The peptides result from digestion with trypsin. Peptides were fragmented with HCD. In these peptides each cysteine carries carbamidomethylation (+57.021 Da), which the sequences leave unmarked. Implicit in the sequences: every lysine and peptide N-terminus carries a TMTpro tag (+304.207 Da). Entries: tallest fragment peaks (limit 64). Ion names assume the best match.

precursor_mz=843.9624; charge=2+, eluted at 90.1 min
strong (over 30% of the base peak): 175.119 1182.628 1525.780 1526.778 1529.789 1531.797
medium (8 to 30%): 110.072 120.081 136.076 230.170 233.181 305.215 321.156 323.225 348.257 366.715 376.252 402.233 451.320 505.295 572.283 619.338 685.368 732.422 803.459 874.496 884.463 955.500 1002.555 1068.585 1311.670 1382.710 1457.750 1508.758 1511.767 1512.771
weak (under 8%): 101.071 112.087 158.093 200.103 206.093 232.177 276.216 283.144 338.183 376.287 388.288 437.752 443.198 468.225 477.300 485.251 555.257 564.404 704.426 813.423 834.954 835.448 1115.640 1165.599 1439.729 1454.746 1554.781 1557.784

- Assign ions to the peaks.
  101.071	immonium Q
112.087	immonium R-NH3
120.081	immonium F
136.076	immonium Y
158.093	y1-NH3
175.119	y1
200.103	internal AQ
305.215	intact tag
321.156	y2-NH3
338.183	y2
348.257	a1
376.252	b1
468.225	y3-NH3
477.300	a2
485.251	y3
505.295	b2
555.257	y4-NH3
572.283	y4
619.338	b3
685.368	y5
704.426	a4
732.422	b4
803.459	b5
813.423	y6
834.954	parent-H2O++
835.448	parent-NH3++
874.496	b6
884.463	y7
955.500	y8
1002.555	b7
1068.585	y9
1115.640	b8
1165.599	y10-NH3
1182.628	y10
1311.670	y11

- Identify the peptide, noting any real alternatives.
  AENLAAQLSFYR
P(correct): 99%
Other candidates: none close

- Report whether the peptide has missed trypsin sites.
  There are none.

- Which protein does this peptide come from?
  Torsin-4A (TOR4A, Q9NXH8, Homo sapiens), residues 391 to 402.

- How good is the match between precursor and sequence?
  The deviation from the calculated m/z of 843.9604 is +2.4 ppm.